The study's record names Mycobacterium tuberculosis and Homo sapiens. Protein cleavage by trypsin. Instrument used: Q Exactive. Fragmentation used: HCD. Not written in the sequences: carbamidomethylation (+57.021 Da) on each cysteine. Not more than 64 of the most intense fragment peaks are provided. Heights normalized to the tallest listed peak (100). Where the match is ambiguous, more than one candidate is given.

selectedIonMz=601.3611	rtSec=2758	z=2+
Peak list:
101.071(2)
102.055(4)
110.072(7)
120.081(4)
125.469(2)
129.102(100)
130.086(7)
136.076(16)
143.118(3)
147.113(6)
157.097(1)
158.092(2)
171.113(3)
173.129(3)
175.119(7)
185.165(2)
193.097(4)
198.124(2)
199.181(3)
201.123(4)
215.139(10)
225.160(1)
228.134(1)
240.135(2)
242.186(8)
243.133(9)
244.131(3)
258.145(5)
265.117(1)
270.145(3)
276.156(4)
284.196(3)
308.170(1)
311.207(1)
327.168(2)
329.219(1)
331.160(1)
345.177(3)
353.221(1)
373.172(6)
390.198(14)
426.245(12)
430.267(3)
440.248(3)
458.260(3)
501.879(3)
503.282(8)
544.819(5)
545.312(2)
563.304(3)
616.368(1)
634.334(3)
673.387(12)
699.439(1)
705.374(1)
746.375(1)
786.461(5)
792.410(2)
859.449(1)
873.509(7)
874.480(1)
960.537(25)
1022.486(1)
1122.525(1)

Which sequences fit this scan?
LKSSIGLINEK (0.99)

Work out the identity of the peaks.
imm. E	102.055
y1-H2O	129.102
y1-NH3	130.086
y1	147.113
b2-NH3	225.160
b2	242.186
y2-H2O	258.145
y2	276.156
IGL internal	284.196
b3-H2O	311.207
b3	329.219
SSIG internal	345.177
y3-NH3	373.172
y3	390.198
y4	503.282
y10^2	544.819
y5	616.368
y6	673.387
b7	699.439
y7	786.461
y8	873.509
y9	960.537

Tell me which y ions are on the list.
y1, y2, y3, y4, y5, y6, y7, y8, y9 and y10.

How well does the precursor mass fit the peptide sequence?
Theoretical m/z = 601.3612, thus error = -0.1 ppm.

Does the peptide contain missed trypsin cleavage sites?
Missed cleavages: 1; C-terminal to K2.